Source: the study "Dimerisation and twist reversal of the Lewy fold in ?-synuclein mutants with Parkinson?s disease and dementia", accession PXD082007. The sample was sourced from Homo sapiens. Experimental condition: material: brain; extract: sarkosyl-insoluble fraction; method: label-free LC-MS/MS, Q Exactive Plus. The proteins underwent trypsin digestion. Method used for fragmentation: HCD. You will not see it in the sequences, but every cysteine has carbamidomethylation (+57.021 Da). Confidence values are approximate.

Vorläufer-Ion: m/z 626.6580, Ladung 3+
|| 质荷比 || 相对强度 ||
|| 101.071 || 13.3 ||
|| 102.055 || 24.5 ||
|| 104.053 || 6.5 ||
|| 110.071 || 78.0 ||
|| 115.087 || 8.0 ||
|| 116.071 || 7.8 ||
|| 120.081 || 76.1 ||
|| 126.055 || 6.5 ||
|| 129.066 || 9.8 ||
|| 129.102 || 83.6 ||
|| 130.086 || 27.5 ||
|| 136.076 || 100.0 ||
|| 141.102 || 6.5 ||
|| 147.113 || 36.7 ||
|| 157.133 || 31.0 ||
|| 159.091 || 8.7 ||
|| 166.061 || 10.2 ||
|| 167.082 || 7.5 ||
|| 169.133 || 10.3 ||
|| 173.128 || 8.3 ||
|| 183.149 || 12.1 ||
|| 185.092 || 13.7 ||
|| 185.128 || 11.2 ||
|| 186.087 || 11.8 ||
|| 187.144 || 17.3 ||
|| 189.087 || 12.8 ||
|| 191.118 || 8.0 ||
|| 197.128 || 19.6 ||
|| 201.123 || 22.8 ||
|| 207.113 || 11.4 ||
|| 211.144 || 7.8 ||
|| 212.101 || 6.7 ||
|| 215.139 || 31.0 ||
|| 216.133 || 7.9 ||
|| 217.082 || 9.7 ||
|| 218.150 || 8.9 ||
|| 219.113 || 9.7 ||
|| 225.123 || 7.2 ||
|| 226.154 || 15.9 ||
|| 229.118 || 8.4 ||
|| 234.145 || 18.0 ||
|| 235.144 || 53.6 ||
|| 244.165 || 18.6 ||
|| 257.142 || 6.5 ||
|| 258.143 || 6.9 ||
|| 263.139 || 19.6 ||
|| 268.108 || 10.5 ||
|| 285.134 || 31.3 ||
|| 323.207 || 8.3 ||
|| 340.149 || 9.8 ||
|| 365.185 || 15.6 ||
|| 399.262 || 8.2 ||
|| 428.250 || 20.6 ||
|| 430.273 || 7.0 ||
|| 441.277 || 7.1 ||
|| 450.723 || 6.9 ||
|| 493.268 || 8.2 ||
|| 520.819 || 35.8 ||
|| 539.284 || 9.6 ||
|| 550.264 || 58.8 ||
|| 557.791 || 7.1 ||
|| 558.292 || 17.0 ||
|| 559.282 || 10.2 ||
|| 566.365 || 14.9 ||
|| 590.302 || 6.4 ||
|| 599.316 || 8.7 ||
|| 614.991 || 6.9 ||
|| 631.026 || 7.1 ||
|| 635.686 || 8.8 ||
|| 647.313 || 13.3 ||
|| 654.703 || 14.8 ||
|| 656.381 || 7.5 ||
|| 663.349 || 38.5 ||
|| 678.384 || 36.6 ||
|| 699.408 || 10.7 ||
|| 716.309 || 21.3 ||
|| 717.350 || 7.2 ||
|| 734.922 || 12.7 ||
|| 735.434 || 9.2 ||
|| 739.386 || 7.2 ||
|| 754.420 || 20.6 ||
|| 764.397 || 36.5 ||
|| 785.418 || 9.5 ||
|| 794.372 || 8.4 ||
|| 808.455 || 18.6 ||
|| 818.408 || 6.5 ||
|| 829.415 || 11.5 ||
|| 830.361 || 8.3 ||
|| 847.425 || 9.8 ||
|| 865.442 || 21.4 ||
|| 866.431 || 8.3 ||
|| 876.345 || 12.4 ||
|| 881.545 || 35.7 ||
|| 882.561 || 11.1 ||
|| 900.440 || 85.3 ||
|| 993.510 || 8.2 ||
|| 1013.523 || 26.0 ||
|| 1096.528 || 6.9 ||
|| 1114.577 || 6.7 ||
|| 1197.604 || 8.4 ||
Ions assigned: y(1) +K at 147.113 | y(2) +S at 234.145 | y(3) +M at 365.185 | y(5) +GQ at 550.264 | y(6) +L at 663.349 | y(7) +T at 764.397 | y(8) +T at 865.442 | y(15)++ at 847.425 | b(2) +AI at 185.128 | b(7) at 785.418 | b(8) +D at 900.440 | b(8)++ at 450.723 | b(9) +L at 1013.523 | b(10) +T at 1114.577 | b(10)++ at 557.791 | b(16)++ at 866.431 | y(1)-H2O at 129.102 | y(1)-NH3 at 130.086 | y(2)-H2O at 216.133 | y(13)-NH3++ at 717.350 | b(11)-H2O at 1197.604 | a(2) at 157.133 | a(3) at 244.165 | immonium Q at 101.071 | immonium E at 102.055 | immonium M at 104.053
Putative IDs: {"AISRLDEDLTTLGQMSK": "99%"}
Modified residues: none | Elemental formula: C78H136N22O29S | Calculated mass: 1876.9564 Da | Precursor mass error: -2.3 ppm | Share of listed intensity explained: 35% | Cleavages seen: 10 of 16 | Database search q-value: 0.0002 | From protein: Rho guanine nucleotide exchange factor 17 (ARHGEF17, Q96PE2) | Protein's organism: Homo sapiens | Precursor neutral mass: 1876.952 Da